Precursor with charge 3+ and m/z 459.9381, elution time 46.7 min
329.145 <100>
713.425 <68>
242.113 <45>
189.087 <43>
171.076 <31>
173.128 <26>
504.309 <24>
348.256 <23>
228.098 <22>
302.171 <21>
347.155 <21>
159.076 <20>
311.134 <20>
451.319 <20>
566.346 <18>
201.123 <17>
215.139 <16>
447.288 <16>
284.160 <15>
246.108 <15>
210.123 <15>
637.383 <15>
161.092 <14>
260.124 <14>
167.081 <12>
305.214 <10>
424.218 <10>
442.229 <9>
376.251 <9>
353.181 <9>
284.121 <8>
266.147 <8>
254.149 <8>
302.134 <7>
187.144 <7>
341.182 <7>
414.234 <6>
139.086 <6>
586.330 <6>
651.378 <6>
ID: [TMTpro]-AAGAS[Dehydrated]PADK[TMTpro]
P(correct): 0.85
Other possibilities: none
Modified residues: a TMTpro tag on the N-terminus, dehydration on S5 and a TMTpro tag on K9
Calculated mass: 1376.7909 Da
Explained intensity: 17%
Backbone bonds with an ion: 6 of 8
Protein match: ubiquitinyl hydrolase 1 (Otud7a, A0ABK0LYK0)
Location: 605-613
Assigned peaks: {"b3": 504.31, "a1": 348.26, "y1": 451.32, "y2": 566.35, "b2": 447.29, "y3": 637.38, "tag ion": 305.21, "b1": 376.25}

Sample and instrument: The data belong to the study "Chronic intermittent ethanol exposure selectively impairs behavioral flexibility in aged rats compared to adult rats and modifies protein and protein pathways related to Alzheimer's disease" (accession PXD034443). The biological source of the sample is Rattus norvegicus. Experimental condition: material: hippocampus; time: aged (70 weeks old at start); extract: phosphopeptide enrichment; tmt mix: ethanol gavage and water gavage rats; fraction: 5. Cleaved with trypsin. Instrument | Q Exactive HF.